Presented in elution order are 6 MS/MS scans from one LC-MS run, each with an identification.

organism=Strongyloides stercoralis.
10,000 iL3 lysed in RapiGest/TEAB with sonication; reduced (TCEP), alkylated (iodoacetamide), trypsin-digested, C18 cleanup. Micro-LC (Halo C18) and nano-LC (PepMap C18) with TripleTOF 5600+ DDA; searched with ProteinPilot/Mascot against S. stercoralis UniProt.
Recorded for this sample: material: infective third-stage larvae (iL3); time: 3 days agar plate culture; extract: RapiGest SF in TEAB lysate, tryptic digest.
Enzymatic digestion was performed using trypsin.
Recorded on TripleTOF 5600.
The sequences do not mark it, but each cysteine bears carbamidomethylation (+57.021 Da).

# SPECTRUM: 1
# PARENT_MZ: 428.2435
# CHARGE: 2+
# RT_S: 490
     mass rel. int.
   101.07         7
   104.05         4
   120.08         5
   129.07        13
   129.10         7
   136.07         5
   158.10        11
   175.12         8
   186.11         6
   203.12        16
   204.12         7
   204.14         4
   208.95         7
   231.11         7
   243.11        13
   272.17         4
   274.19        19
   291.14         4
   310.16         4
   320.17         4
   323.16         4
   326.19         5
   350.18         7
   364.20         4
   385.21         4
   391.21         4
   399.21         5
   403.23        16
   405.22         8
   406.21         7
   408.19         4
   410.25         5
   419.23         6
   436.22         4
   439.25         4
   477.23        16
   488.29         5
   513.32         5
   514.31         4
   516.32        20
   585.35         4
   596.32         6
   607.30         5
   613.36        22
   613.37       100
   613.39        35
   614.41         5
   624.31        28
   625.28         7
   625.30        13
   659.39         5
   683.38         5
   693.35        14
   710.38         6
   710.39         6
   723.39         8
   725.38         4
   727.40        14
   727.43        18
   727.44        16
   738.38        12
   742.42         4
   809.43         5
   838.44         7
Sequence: GANPIEVR (almost certain, 99%)
Peak labels:
- y5, 613.37
- y4, 516.32
- y2, 274.19
- y3, 403.23
- y6, 727.40
- b3, 243.11
- b2, 129.07
- y1, 175.12
- y6-17, 710.38
- prec-18^2, 419.23
- y6^2, 364.20
- internal-PIEV, 439.25
- y7-17^2, 391.21
- b5-17, 436.22

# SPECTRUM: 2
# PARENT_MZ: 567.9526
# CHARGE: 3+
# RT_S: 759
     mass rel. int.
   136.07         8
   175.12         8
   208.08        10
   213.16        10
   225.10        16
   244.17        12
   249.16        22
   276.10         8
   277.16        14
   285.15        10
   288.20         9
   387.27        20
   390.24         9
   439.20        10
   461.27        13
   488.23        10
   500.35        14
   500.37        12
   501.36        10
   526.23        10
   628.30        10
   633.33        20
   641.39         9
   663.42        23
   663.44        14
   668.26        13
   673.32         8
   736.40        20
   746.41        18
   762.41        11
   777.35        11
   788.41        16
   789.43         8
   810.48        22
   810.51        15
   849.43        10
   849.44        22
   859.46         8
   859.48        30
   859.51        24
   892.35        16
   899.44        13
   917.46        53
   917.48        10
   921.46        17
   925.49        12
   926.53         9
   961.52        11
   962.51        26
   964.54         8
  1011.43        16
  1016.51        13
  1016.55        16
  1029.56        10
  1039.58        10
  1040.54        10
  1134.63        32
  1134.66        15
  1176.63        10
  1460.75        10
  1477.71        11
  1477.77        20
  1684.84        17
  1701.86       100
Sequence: SHSVDHNDFYLVIR (almost certain, 99%)
Peak labels:
- y5, 663.42
- y6, 810.48
- y3, 387.27
- y12, 1477.77
- b2, 225.10
- b8, 892.35
- y4, 500.37
- b5, 526.23
- y8, 1039.58
- y9, 1176.63
- y12-17, 1460.75
- y2, 288.20
- y1, 175.12
- immonium Y, 136.07

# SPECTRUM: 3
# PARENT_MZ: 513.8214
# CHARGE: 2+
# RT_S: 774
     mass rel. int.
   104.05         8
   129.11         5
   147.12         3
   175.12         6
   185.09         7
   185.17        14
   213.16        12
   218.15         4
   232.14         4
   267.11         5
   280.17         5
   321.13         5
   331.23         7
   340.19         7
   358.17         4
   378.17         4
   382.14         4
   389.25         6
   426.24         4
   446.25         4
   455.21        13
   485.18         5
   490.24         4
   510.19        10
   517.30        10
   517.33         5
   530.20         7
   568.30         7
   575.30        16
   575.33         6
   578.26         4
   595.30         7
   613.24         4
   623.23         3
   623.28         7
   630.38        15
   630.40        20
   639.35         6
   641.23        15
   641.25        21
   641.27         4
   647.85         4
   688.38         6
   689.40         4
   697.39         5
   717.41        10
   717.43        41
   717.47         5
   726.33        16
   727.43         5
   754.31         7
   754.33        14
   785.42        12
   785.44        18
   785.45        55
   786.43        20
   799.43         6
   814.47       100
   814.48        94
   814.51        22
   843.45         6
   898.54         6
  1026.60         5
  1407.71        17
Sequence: LVPSLQTLR (almost certain, 99%)
Peak labels:
- y7, 814.47
- y6, 717.43
- y5, 630.40
- a2, 185.17
- b2, 213.16
- y4, 517.30
- y3, 389.25
- y1, 175.12
- internal-PSLQ, 426.24

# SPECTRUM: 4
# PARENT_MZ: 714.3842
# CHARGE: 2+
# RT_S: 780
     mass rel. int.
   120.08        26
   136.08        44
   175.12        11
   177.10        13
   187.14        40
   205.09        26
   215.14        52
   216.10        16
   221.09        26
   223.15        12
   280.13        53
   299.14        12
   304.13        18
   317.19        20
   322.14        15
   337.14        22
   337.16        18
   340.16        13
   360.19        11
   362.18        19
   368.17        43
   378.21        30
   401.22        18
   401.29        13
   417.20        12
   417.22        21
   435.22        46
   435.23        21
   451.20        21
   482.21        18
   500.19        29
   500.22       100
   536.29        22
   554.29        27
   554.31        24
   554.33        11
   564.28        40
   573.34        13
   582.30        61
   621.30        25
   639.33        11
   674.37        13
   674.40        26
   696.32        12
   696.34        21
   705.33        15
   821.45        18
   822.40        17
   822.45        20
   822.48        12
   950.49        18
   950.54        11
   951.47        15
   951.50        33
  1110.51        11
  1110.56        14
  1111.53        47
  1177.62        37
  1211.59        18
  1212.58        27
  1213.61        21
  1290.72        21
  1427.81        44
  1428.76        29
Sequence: HLEIIYEINQR (highly likely, 90%)
Peak labels:
- immonium Y, 136.08
- y9, 1177.62
- b9-18^2, 554.29
- y3, 417.22
- y10, 1290.72
- b3-18, 362.18
- y6, 822.40
- a2, 223.15
- y1, 175.12

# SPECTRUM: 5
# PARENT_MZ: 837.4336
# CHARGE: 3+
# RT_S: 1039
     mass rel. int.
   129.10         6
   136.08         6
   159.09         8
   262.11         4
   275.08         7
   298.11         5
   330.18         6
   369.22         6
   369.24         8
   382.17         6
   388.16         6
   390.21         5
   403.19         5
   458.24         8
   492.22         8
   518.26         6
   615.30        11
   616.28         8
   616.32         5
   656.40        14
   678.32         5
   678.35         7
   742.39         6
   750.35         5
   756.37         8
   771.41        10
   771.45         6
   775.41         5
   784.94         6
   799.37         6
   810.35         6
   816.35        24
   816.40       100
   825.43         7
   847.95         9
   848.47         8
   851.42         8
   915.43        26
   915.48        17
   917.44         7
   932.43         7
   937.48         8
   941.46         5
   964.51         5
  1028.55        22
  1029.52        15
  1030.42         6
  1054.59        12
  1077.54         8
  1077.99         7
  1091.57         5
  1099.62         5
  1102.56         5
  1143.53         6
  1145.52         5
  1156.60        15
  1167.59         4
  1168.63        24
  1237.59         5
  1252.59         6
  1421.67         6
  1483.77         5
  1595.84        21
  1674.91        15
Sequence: KLSDLVDPSVNWQLVPAEEGSAR (highly likely, 90%)
Peak labels:
- y8, 816.40
- b11, 1168.63
- y10, 1028.55
- b14, 1595.84
- y11, 1156.60
- b6, 656.40
- b10, 1054.59
- b15^2, 847.95
- y9^2, 458.24
- y8-17, 799.37
- y20^2, 1091.57
- y4, 390.21

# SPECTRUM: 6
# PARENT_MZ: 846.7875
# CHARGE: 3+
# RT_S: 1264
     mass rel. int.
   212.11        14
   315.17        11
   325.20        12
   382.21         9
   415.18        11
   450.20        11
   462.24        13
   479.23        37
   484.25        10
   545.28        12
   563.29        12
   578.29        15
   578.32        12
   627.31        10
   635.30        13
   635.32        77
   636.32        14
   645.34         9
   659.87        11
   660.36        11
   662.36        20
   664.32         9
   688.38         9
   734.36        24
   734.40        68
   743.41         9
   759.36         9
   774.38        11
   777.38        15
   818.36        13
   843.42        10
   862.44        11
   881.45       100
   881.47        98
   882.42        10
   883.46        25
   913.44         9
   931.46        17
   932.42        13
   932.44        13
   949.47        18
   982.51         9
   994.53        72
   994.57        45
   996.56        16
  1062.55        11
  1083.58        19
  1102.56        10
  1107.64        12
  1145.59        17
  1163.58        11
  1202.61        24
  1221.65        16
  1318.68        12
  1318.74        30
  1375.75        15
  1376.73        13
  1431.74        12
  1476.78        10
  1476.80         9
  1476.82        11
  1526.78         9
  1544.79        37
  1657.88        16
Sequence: ISNFTVDTALTGPNLLFVGVCTAK (almost certain, 99%)
Peak labels:
- y8, 881.45
- y17^2, 881.47
- y6, 635.32
- y9, 994.53
- y7, 734.40
- y4, 479.23
- b15, 1544.79
- y12, 1318.74
- b12-18, 1202.61
- b6, 662.36
- b9, 949.47
- b9-18, 931.46
- b11-18, 1145.59
- b16, 1657.88
- y11, 1221.65
- y13, 1375.75
- b7, 777.38
- y5, 578.29
- b4, 462.24
- b9-17, 932.44
- b5-18, 545.28
- b5, 563.29
- y10, 1107.64
- b11, 1163.58
- b3, 315.17
- b10, 1062.55
- y12^2, 659.87
- y14, 1476.78
- b15-18, 1526.78
- b7-18, 759.36
- y13^2, 688.38
- internal-GPNL, 382.21